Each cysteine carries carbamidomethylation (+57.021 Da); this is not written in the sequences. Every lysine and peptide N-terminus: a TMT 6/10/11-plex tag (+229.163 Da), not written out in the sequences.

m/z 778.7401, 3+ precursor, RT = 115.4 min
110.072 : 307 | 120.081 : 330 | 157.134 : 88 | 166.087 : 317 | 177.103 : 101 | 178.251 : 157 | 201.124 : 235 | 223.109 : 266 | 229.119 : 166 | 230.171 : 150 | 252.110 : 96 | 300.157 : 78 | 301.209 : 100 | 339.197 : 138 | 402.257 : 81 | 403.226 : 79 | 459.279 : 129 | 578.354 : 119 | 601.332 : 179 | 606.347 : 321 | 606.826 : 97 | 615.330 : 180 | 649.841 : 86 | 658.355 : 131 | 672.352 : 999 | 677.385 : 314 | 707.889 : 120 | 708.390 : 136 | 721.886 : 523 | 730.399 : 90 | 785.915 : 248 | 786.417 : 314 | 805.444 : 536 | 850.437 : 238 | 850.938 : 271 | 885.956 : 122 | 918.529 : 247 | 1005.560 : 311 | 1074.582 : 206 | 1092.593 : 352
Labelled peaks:
166.09 → y1 +F
223.11 → y2 +G
301.21 → b1 +A
402.26 → b2 +T
459.28 → b3 +G
606.35 → b4 +F
677.39 → b5 +A
805.44 → b6 +Q
918.53 → b7 +L
1005.56 → b8 +S
1092.59 → b9 +S
615.33 → b10 2+ +H
672.35 → b11 2+ +N
721.89 → b12 2+ +V
785.92 → b13 2+ +Q
850.44 → b14 2+ +E
885.96 → b15 2+ +A
1074.58 → b9-H2O
578.35 → a4
201.12 → int(LS)
229.12 → int(LD)
252.11 → int(HN)
300.16 → int(ALD)
110.07 → immonium H
120.08 → immonium F
230.17 → whole tag
786.42 → b13 2+ 13C
850.94 → b14 2+ 13C
Possible identities:
#1 ATGFAQLSSHNVQEALDLGF: 99%
Modified residues: only the fixed ones
Formula: C101[13C]4H161N26[15N]O33
Precursor error: +5.6 ppm
Intensity explained: 84%
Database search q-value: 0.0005
Source protein: Pyruvate:ferredoxin oxidoreductase (Dhaf_0054, B8FY18)
Position in protein: 134-153
Observed mass: 2333.198 Da

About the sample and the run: Organism of origin: Desulfitobacterium hafniense DCB-2. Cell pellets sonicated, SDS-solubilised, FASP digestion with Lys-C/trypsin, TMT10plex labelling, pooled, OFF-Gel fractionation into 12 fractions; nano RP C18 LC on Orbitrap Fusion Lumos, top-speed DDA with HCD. Enzyme: trypsin. Mass spectrometer: Orbitrap Fusion Lumos. Fragmentation method: HCD.